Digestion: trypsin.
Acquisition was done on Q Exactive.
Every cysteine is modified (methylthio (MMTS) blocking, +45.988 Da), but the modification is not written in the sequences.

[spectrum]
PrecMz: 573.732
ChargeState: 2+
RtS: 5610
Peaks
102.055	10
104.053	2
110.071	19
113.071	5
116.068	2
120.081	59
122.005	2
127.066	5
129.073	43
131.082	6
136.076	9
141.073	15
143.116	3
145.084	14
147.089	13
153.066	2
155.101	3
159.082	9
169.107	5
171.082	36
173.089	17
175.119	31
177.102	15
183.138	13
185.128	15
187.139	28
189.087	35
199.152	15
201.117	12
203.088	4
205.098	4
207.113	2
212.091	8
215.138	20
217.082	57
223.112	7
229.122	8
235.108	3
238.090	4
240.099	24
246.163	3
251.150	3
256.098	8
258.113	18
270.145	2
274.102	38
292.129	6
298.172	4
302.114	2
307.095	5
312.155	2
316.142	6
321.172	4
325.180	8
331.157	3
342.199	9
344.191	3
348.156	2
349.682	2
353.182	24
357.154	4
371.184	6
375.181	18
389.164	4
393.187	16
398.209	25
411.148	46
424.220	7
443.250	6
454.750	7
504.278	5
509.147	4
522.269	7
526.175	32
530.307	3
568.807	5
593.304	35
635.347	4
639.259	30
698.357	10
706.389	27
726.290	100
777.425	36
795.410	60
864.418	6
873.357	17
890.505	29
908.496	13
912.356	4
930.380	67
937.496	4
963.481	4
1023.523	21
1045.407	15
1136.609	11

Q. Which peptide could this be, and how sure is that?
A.
* TDGFSLDSCR (prob. 0.99)

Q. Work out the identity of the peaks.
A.
F immonium: 120.08
y1: 175.12
a2: 189.09
b2: 217.08
b3: 274.10
internal GFS: 292.13
y3: 411.15
y4-NH3: 509.15
y4: 526.18
y5: 639.26
y6: 726.29
y7: 873.36
y8: 930.38
y9: 1045.41
Probably co-isolated: GTNVTLIDLPGHESLR, 3+, precursor 574.64. Ions: y4 504.28, y6 698.36, y7 795.41, y8 908.50, y9 1023.52, y10 1136.61